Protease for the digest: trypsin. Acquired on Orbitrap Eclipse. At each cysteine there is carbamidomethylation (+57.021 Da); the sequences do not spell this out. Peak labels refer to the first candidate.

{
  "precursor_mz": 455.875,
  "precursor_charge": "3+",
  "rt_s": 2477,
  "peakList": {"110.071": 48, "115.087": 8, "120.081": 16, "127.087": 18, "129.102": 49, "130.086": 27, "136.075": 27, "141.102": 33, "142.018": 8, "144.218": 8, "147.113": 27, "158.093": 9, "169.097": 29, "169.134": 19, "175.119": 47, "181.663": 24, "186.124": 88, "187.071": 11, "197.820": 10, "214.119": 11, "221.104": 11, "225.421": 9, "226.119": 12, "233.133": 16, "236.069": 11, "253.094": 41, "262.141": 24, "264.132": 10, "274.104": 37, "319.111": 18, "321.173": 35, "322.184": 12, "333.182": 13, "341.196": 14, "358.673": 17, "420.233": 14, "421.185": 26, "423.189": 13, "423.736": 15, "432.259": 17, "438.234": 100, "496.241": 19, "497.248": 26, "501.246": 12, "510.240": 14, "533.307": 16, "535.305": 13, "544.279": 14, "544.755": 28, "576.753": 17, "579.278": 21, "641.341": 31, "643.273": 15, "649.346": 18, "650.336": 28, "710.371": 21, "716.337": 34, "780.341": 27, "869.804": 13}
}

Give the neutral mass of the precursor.
1364.603 Da, from (m/z − 1.00728) × 3.

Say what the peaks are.
110.071	immonium H
129.102	y1-H2O
130.086	y1-NH3
136.075	immonium Y
147.113	y1
186.124	a2
214.119	b2
262.141	y2
274.104	int SGE
333.182	y3
496.241	y4
544.755	y10-CH4SO²⁺
576.753	y10²⁺
579.278	y5-CH4SO
643.273	y5
716.337	y6-CH4SO
780.341	y6

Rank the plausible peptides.
NVSGEVHM(ox)YADK
Certainty: 99%

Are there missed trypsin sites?
Zero.

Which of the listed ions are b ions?
b2.

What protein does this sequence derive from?
UvrABC system protein B (uvrB, P9WFC7), residues 567 to 578.

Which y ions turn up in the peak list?
y1, y2, y3, y4, y5, y6 and y10.